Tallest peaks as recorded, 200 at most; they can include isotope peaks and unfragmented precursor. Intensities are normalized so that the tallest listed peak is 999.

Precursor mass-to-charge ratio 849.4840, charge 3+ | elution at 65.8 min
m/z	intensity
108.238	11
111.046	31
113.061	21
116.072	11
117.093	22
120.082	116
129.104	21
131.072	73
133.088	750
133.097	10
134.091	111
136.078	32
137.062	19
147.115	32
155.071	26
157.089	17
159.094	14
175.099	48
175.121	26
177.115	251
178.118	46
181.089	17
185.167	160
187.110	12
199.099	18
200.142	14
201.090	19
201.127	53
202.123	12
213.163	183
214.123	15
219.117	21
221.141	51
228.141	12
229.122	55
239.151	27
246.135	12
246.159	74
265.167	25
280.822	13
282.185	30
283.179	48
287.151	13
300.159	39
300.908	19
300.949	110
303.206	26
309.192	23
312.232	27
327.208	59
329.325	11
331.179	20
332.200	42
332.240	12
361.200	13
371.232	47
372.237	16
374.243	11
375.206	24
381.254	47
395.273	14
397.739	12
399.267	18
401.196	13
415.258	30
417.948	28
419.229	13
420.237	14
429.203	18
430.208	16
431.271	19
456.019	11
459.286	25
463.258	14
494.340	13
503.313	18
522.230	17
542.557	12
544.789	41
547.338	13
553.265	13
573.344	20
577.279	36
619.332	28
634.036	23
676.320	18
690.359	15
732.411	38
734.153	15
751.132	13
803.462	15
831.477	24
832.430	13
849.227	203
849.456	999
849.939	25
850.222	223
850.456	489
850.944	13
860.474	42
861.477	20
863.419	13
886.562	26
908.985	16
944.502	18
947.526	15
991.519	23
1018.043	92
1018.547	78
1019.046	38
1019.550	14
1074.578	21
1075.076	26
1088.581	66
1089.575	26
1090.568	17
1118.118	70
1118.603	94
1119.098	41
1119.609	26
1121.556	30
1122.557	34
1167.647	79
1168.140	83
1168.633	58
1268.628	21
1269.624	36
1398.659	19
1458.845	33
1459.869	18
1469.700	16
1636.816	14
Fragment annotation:
- 147.115: y1
- 303.206: y3
- 374.243: y4
- 619.332: y6
- 732.411: y7
- 860.474: y8
- 991.519: y9
- 1088.581: y10
- 544.789: y10++
- 908.985: y16++
- 944.502: y17++
- 1018.043: y18++
- 1074.578: y19++
- 1118.118: y20++
- 1167.647: y21++
- 213.163: b2
- 312.232: b3
- 399.267: b4
- 886.562: b8
- 1458.845: b13
- 129.104: y1-H2O
- 381.254: b4-H2O
- 494.340: b5-H2O
- 185.167: a2
- 332.200: int IFA
- 120.082: imm. F
- 861.477: y8 isotope
- 1018.547: y18++ isotope
- 1019.046: y18++ 2nd isotope
- 1019.550: y18++ 3rd isotope
- 1075.076: y19++ isotope
- 1168.140: y21++ isotope
- 1168.633: y21++ 2nd isotope
Leading candidate: VIVSIFARPITFNPMQLMNAGVK
Conf.: secure, 99%
Lower-ranked matches: none found
PTMs: none; Precursor error: +15.3 ppm; Share of listed intensity explained: 23%; Bonds covered: 15 of 22; Precursor neutral mass: 2545.430 Da; Peptide ends: one end was not made by the enzyme; Residues whose order the peaks leave open: V1-I2, P9-N13, M18-N19, G21-V22

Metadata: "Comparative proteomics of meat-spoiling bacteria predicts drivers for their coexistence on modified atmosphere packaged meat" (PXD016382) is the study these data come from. Conditions of this sample: material: bacterial cells; medium: meat simulation medium; time: exponential growth phase. Digestion: trypsin. The mass spectrometer used was Q Exactive HF-X, with HCD as the fragmentation method.